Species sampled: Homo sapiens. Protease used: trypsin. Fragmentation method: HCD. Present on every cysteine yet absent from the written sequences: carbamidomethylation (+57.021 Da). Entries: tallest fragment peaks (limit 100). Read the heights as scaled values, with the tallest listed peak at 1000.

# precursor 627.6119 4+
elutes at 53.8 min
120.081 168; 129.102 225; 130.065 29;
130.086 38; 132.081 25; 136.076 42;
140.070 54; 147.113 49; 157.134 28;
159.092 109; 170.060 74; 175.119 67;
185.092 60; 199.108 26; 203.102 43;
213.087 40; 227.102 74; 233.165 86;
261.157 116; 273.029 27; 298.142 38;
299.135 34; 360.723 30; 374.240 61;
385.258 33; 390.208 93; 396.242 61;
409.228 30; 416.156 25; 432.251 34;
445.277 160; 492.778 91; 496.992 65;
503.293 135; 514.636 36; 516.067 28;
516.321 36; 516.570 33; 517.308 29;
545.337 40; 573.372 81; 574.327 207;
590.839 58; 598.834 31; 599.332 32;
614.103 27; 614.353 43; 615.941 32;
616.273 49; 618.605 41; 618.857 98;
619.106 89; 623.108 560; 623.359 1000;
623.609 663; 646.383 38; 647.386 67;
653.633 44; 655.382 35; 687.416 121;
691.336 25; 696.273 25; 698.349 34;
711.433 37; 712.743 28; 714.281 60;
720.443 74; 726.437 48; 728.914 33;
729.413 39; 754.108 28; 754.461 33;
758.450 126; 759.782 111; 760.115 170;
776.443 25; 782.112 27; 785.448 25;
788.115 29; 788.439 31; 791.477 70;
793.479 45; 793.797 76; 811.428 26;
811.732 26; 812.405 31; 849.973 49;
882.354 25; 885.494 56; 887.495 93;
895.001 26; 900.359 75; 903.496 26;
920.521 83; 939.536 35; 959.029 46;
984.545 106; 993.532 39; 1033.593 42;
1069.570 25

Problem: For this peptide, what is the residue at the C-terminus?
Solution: K, that is, lysine.

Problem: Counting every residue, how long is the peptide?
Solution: The peptide is 22 residues long.

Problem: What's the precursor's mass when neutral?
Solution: Computed: 2506.418 Da. Method: (m/z − 1.00728) × 4.

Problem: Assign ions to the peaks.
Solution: 147.11: y1; 261.16: y3; 374.24: y4; 445.28: y5; 573.37: y6; 720.44: y7; 360.72: y7²⁺; 791.48: y8; 396.24: y8²⁺; 920.52: y9; 1033.59: y10; 517.31: y10²⁺; 590.84: y11²⁺; 647.39: y12²⁺; 711.43: y13²⁺; 759.78: y20³⁺; 129.10: y1-H2O; 130.09: y1-NH3; 903.50: y9-NH3; 213.09: b2-H2O; 698.35: b6-H2O; 811.43: b7-H2O; 812.41: b7-NH3; 939.54: b8-H2O; 598.83: b10-H2O²⁺; 599.33: b10-NH3²⁺; 655.38: b11-H2O²⁺; 728.91: b12-H2O²⁺; 729.41: b12-NH3²⁺; 785.45: b13-H2O²⁺; 849.97: b14-H2O²⁺; 885.49: b15-H2O²⁺; 959.03: b16-H2O²⁺; 203.10: a2; 623.11: p-H2O⁴⁺; 623.36: p-NH3⁴⁺; 120.08: imm. F; 623.61: p-NH3⁴⁺ isotope; 760.12: y20³⁺ isotope

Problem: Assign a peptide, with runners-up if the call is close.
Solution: ETTDLRIKEKLFLEAFKALGGK (high, 99%)

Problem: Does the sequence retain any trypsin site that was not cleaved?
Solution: 4 found, after R6, K8, K10 and K17.

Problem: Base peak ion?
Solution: Assignment for m/z 623.359: p-NH3⁴⁺, i.e. the whole peptide after loss of ammonia.

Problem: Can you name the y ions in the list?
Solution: y1, y3, y4, y5, y6, y7, y8, y9, y10, y11, y12, y13 and y20.